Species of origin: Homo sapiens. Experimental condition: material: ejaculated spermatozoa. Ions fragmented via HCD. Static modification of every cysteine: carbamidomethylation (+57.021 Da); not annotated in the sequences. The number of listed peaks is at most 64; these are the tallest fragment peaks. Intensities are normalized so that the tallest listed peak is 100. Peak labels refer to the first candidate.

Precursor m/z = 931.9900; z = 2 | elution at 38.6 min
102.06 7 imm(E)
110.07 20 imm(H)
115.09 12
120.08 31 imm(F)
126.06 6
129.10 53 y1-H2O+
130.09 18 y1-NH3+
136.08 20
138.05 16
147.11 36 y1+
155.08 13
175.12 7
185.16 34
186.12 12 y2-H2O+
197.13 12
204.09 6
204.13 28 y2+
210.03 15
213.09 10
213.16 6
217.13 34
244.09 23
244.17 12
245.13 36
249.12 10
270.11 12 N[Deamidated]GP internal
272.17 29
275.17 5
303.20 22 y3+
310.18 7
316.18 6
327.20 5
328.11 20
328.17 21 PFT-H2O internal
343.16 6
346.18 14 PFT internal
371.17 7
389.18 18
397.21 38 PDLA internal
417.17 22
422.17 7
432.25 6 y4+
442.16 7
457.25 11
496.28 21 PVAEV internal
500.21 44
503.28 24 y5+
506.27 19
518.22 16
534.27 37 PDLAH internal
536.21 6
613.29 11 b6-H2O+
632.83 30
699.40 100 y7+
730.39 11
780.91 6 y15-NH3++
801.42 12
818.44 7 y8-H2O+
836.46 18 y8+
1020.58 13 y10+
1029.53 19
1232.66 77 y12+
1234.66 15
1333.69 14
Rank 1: IN[Deamidated]GPFTPDLAHPVAEVGK
Posterior probability: 98%
Other contenders: none
Mods: deamidation on N2
Chemical formula: C85H131N21O26
Calculated monoisotopic mass: 1861.9574 Da
Observed mass: 1861.965 Da
Residues whose order the peaks leave open: I1-T6, P7-D8, L9-A10, P12-V13